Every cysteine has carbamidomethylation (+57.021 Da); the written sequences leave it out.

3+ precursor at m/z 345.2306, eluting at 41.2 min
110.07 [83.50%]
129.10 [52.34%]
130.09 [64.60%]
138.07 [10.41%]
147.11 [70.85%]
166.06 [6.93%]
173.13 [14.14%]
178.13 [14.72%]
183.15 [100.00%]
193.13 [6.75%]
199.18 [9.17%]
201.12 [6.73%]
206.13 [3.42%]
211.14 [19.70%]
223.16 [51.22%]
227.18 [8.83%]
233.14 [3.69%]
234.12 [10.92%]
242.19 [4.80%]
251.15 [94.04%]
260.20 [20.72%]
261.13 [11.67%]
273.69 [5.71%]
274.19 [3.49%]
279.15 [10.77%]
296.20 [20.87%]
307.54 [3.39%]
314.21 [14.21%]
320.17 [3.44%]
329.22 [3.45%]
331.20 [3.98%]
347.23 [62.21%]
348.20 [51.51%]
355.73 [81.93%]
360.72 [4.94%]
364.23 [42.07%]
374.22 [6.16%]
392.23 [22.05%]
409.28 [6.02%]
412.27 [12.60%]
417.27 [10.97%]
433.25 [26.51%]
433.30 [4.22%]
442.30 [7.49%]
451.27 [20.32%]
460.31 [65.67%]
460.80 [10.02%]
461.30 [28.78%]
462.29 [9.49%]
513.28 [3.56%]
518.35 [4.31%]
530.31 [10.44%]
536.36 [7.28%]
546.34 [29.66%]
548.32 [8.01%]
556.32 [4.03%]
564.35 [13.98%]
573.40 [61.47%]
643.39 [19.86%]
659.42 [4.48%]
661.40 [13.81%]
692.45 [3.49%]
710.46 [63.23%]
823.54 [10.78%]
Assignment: IPLHIISIK (secure, 99%)
Modified residues: none
Chemical formula: C50H88N12O11
Mass error: +0.4 ppm
Share of listed intensity explained: 79%
Protein match: Protein artemis (DCLRE1C, Q96SD1)
Protein's organism: Homo sapiens
Precursor neutral mass: 1032.670 Da
Interpreted peaks: 183.15 a2, 251.15 internal-LH, 110.07 imm H, 355.73 y6++, 147.11 y1, 460.31 y4, 130.09 y1-NH3, 710.46 y6, 347.23 y3, 573.40 y5, 129.10 y1-H2O, 348.20 internal-PLH, 223.16 internal-LH-CO, 364.23 internal-LHI, 296.20 internal-IIS-H2O, 260.20 y2, 451.27 internal-HIIS, 211.14 b2, 314.21 internal-IIS, 173.13 internal-IS-CO, 661.40 internal-PLHIIS, 412.27 y7++, 823.54 y7, 460.80 y8++, 199.18 internal-II-CO, 227.18 internal-II, 442.30 y4-H2O, 193.13 b2-H2O, 201.12 internal-IS, 242.19 y2-H2O, 692.45 y6-H2O, 329.22 y3-H2O, 307.54 y8+++

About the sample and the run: The sample derives from Homo sapiens. The digesting enzyme was trypsin. Fragmentation method: HCD.